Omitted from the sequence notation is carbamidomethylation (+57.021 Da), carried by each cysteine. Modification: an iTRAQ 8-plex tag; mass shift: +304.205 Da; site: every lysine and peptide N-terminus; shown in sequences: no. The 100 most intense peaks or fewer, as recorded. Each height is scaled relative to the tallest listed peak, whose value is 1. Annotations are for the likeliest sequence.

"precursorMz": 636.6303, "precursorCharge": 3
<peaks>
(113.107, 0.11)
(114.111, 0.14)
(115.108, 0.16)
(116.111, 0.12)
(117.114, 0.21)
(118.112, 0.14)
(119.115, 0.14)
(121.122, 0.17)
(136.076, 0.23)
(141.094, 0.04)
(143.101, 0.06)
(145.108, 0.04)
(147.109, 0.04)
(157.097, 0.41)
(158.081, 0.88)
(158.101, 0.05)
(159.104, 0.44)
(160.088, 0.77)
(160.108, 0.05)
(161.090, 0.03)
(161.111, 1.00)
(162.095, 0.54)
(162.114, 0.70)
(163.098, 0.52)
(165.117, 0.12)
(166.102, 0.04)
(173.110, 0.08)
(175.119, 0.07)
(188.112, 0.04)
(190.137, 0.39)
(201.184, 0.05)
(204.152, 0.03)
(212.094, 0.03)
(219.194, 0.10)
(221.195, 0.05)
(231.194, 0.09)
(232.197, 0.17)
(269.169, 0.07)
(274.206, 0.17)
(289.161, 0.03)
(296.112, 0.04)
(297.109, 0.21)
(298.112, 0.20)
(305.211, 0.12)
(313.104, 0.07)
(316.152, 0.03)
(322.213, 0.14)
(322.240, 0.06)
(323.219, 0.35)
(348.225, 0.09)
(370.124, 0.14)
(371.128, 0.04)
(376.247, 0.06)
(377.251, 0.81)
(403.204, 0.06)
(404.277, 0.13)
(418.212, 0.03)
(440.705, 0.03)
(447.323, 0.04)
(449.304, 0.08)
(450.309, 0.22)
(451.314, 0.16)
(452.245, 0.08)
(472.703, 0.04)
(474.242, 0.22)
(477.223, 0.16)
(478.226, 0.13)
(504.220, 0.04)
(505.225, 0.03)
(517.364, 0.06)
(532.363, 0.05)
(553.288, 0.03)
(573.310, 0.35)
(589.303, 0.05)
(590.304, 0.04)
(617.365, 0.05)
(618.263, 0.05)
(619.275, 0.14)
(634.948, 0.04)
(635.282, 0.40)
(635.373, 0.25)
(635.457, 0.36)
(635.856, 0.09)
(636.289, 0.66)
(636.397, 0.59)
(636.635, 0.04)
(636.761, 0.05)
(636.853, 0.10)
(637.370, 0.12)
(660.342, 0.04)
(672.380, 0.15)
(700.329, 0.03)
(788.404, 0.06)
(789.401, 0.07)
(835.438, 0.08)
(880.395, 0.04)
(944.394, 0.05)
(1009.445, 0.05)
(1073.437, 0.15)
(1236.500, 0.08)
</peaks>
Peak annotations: y1 +R = 175.119 | y3 +GG = 289.161 | y4 +N = 403.204 | y5 +A = 474.242 | y6 +V = 573.310 | y7 +V = 672.380 | y8 +Y = 835.438 | b1 +M(ox) = 452.245 | b2 +T = 553.288 | b3 +M(ox) = 700.329 | b5 +ED = 944.394 | b6 +E = 1073.437 | b7 +Y = 1236.500 | b5-CH4SO = 880.395 | b6-CH4SO = 1009.445 | imm. Y = 136.076 | cleaved tag = 305.211 | reporter = 113.107 | reporter = 114.111 | reporter = 115.108 | reporter = 116.111 | reporter = 117.114 | reporter = 118.112 | reporter = 119.115 | reporter = 121.122
Sequences that fit:
  M(ox)TM(ox)EDEYVVANGGR | 90%
Error: -0.9 ppm | Cleavages seen: 11 of 13 | Order not shown by the fragments: E4-D5

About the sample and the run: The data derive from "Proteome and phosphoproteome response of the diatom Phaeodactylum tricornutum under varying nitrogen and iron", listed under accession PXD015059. The sample is from Phaeodactylum tricornutum. Proteolytic enzyme: trypsin. Source instrument: LTQ Orbitrap Velos.